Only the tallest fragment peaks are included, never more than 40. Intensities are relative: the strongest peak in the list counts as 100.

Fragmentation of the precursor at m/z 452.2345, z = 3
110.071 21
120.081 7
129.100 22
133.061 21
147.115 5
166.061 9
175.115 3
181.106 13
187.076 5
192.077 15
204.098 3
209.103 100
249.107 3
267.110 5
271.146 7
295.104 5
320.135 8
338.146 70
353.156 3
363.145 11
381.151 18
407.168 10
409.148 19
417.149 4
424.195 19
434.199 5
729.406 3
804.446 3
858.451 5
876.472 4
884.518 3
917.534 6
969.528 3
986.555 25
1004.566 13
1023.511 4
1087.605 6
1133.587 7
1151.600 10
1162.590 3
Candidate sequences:
* KHDRPGLLSM(ox)AN [very likely, 90%]
Modified residues: oxidation on M10; Error: -0.5 ppm; Intensity explained: 23%; Observed mass: 1353.682 Da; Termini: one end was not made by the enzyme
Annotation: 133.06 [y1] | 204.10 [y2] | 804.45 [b7] | 917.53 [b8] | 1004.57 [b9] | 1151.60 [b10] | 1162.59 [y11-CH4SO] | 986.56 [b9-H2O] | 1087.61 [b10-CH4SO] | 1133.59 [b10-H2O] | 110.07 [H immonium]

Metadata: The digest was prepared with trypsin.